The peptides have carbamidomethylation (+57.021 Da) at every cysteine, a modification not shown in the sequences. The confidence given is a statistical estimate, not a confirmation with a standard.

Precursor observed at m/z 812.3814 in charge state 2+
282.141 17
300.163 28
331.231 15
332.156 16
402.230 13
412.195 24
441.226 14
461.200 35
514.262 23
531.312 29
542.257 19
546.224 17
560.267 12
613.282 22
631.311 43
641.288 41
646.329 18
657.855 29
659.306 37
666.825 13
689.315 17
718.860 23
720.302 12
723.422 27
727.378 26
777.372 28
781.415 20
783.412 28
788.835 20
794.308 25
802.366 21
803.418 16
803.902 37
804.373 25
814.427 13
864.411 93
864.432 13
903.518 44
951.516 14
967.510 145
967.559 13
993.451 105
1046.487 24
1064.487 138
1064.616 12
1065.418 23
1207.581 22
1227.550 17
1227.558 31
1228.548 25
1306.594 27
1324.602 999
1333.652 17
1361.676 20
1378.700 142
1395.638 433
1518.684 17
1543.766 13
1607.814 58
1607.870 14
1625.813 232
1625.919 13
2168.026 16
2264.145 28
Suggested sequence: EVAPYAESMDAEALK
Probability: 99%
Alternative assignments: nothing close
PTMs: none | Molecular formula: C70H110N16O26S | Intensity explained: 59% | Bonds covered: 10 of 14 | Source protein: Apolipoprotein A-IV (LOC116047179, A0A8C9X325) | Location: 136-150 | Neutral mass: 1622.748 Da | Order not shown by the fragments: E1-V2, A11-E12, A13-K15
Fragment ions:
331.23 → y(3)
531.31 → y(5)
646.33 → y(6)
777.37 → y(7)
864.41 → y(8)
993.45 → y(9)
1064.49 → y(10)
1227.56 → y(11)
1324.60 → y(12)
1395.64 → y(13)
560.27 → b(5)
631.31 → b(6)
1046.49 → y(10)-H2O
1306.59 → y(12)-H2O
689.32 → y(13)-H2O++
282.14 → b(3)-H2O
542.26 → b(5)-H2O
332.16 → int(APY)
461.20 → int(PYAE)

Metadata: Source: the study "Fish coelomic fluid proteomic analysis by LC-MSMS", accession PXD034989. Protease for the digest: trypsin. The measurements were made on timsTOF Pro.